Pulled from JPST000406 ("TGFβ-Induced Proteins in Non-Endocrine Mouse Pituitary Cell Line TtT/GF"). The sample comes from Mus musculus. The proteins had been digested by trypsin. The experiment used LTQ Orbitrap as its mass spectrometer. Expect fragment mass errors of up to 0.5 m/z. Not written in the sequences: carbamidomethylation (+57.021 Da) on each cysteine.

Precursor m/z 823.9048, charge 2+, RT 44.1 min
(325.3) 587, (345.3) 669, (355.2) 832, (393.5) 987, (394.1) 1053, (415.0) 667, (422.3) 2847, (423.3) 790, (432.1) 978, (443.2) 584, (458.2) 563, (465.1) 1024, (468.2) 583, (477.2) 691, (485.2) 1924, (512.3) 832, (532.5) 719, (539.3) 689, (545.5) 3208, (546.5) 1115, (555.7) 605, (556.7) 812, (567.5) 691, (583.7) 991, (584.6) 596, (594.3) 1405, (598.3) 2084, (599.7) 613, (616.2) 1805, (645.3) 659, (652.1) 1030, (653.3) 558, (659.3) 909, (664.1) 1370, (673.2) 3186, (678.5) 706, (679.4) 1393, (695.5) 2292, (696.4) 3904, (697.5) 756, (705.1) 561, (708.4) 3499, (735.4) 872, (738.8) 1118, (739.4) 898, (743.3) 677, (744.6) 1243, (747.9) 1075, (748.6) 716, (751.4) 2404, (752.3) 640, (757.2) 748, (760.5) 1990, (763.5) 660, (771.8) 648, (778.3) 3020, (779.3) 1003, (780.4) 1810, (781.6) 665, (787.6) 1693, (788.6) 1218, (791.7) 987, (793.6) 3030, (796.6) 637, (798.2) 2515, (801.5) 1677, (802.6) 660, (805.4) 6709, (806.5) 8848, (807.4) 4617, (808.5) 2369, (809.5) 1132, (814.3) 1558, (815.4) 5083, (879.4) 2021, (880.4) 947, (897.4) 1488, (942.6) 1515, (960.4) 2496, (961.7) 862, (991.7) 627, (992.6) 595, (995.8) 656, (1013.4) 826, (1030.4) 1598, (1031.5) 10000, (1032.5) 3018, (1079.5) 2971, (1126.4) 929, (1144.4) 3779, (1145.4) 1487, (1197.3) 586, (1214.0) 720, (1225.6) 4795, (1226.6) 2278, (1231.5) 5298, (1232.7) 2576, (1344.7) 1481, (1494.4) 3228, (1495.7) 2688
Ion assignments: 325.3 y3+, 422.3 y4+, 744.6 y6+, 960.4 y8+, 1031.5 y9+, 1144.4 y10+, 1231.5 y11+, 1344.7 y12+, 673.2 y12++, 708.4 y13++, 616.2 b6+, 1225.6 b11+, 1013.4 y9-H2O+, 1126.4 y10-H2O+, 485.2 b5-H2O+, 598.3 b6-H2O+, 423.3 y4+ 13C, 1032.5 y9+ 13C, 1145.4 y10+ 13C, 1226.6 b11+ 13C, 1232.7 y11+ 13C
Plausible peptides: {"ACALSIAESCR(+6)PGDK(+6)": 0.99}
Calculated mass: 1645.7955 Da
Precursor error: -0.3 ppm
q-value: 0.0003
Species: Mus musculus
Measured neutral mass: 1645.795 Da
Stretches of unproven order: A1-C2, E8-S9, C10-R11, G13-K15